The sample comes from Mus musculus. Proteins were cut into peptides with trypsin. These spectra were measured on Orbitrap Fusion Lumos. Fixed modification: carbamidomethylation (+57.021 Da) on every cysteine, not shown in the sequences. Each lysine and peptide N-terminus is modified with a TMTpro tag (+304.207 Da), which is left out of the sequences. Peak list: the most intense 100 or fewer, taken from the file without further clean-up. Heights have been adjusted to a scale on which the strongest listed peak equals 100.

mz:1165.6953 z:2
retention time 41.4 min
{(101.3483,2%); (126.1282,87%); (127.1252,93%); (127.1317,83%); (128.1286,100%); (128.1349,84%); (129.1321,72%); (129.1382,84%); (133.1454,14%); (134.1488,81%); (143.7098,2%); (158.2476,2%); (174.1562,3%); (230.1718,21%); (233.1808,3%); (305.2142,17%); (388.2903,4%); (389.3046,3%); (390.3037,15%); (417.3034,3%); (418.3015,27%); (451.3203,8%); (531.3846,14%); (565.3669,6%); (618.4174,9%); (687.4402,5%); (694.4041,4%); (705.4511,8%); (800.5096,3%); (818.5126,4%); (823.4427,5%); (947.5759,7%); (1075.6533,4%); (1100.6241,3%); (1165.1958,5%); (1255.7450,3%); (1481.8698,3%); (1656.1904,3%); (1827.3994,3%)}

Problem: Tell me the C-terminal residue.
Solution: K, lysine.

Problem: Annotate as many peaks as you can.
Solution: 128.13 reporter, 127.13 reporter, 126.13 reporter, 129.14 reporter, 128.13 reporter, 127.13 reporter, 134.15 reporter, 129.13 reporter, 418.30 b1, 305.21 intact tag, 390.30 a1, 133.15 reporter, 531.38 b2, 618.42 b3, 705.45 b4, 451.32 y1, 947.58 b6, 565.37 y2, 687.44 b4-H2O, 823.44 y4, 1075.65 b7, 694.40 y3, 800.51 b5-H2O, 1255.75 y5

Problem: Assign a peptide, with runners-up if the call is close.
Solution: IISSIEQKEENK
Estimated confidence: very strong, 99%
Close rivals: none in contention